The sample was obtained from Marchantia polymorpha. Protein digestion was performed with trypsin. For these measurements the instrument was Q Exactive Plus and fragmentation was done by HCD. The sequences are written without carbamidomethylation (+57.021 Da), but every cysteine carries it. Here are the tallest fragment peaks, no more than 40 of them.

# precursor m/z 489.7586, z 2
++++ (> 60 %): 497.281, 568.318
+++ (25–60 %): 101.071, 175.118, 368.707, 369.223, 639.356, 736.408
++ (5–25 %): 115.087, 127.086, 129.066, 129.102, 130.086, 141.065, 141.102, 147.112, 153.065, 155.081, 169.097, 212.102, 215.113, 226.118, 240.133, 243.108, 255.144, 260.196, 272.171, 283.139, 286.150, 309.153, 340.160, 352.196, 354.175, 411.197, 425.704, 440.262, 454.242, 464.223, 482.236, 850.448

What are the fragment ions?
{"a2": 101.071, "internal GP-CO": 127.086, "b2": 129.066, "internal PA-CO": 141.102, "internal GP": 155.081, "internal PA": 169.097, "y1": 175.118, "internal GGP": 212.102, "a4": 215.113, "internal GPA": 226.118, "internal PAA": 240.133, "b4": 243.108, "y2-NH3": 255.144, "y2": 272.171, "internal AGGP": 283.139, "b5": 340.160, "y3-NH3": 352.196, "y8++": 368.707, "y3": 369.223, "b6": 411.197, "y4": 440.262, "a7": 454.242, "b7-H2O": 464.223, "b7": 482.236, "y5": 497.281, "y6": 568.318, "y7": 639.356, "y8": 736.408, "y10": 850.448}

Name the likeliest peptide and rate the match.
GAGGPAAGAPPR - confident